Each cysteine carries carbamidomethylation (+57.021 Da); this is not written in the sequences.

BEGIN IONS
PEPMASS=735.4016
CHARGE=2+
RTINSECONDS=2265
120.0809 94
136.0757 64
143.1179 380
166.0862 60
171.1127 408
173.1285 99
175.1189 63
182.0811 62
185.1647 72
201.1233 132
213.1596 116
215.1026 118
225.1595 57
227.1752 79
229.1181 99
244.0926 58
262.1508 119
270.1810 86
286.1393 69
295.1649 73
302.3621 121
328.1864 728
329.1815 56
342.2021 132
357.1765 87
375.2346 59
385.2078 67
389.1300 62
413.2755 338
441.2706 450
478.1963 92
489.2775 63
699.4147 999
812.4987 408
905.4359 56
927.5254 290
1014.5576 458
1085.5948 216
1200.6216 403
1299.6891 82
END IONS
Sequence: GIVDASDLPLNISR - 99%
Modified residues: none; Monoisotopic mass: 1468.7886 Da; Precursor error: +0.1 ppm; Bonds covered: 11 of 13; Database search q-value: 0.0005; Source protein: Chaperone protein HtpG (htpG, Q5ZVS1); Residues: 323-336; Precursor neutral mass: 1468.789 Da; Residues whose order the peaks leave open: G1-I2, P9-L10
Assignments: y1 (175.1189), y2 (262.1508), y3 (375.2346), y4 (489.2775), y6 (699.4147), y7 (812.4987), y8 (927.5254), y9 (1014.5576), y10 (1085.5948), y11 (1200.6216), y12 (1299.6891), b2 (171.1127), b3 (270.1810), b4 (385.2078), a2 (143.1179), internal-IS-CO (173.1285), internal-IV-CO (185.1647), internal-IS (201.1233), internal-IV (213.1596), internal-VD (215.1026), internal-DL (229.1181), internal-VDA (286.1393), internal-IVD (328.1864), internal-DASD (389.1300)

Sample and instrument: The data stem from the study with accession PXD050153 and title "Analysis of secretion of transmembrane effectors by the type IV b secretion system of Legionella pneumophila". The analysed material came from Legionella pneumophila. The study asks how transmembrane-domain effectors of Legionella pneumophila are secreted by the type IVb (Dot/Icm) secretion system. Bacterial crude membranes were separated on a sucrose density gradient into 12 fractions, and fractions were analysed by in-gel digestion and LC-MS/MS to profile effector localisation. Some inner membrane samples were urea-extracted before analysis. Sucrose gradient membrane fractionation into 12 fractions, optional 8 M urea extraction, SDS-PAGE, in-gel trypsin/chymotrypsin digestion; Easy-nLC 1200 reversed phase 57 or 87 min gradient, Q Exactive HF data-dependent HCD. Digestion was done with trypsin. Fragmentation = HCD.